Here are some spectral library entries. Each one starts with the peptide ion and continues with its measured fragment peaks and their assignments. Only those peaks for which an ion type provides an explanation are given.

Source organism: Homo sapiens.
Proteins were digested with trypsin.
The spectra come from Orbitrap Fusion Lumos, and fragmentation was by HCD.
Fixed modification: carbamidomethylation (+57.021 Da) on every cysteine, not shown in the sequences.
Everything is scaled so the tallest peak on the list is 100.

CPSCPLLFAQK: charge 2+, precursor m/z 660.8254
120.080	15	imm(F)
129.102	19	y1-H2O
130.086	8	y1-NH3
147.112	17	y1
230.095	11	a2
258.090	11	b2
258.144	13	y2-NH3
275.171	7	y2
327.112	10	b3-H2O
345.122	24	b3
346.208	20	y3
487.142	10	b4-H2O
488.768	8	y8++
493.276	17	y4
505.154	13	b4
580.810	25	y10++
606.361	18	y5
651.817	24	precursor-H2O++
715.289	8	b6
719.448	6	y6
816.497	100	y7
828.372	11	b7
976.527	21	y8
1063.559	46	y9
Estimated probability: 99%

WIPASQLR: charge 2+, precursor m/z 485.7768
141.102	3	internal PA-CO
159.091	3	imm(W)
169.097	2	internal PA
175.119	4	y1
272.175	36	a2
300.170	5	b2
327.190	2	y6-H2O++
336.195	28	y6++
503.293	8	y4
574.330	10	y5
653.372	2	y6-H2O
654.356	3	y6-NH3
671.382	100	y6
Estimated probability: 99%

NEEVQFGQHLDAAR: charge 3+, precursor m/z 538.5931
143.081	25	internal AA
175.119	25	y1
201.123	31	internal EV-CO
216.097	35	a2
226.082	17	b2-H2O
229.118	29	internal EV
244.092	36	b2
317.193	24	y3
341.685	20	y6++
373.135	26	b3
432.220	22	y4
434.225	26	y8++
507.759	77	y9++
545.304	27	y5
562.783	47	y10-H2O++
563.277	100	y10-NH3++
571.788	37	y10++
621.323	62	y11++
676.839	36	y12-H2O++
682.363	38	y6
685.844	54	y12++
810.422	14	y7
867.442	60	y8
1014.511	59	y9
Estimated probability: 99%

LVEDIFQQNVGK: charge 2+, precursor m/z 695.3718
129.102	12	y1-H2O
147.113	13	y1
185.165	67	a2
204.134	17	y2
213.160	46	b2
417.246	15	y4
457.230	23	b4
545.305	17	y5
656.337	13	y6-NH3
673.361	25	y6
820.431	77	y7
933.514	25	y8
1048.541	43	y9
1159.572	10	y10-H2O
1177.584	100	y10
Estimated probability: 99%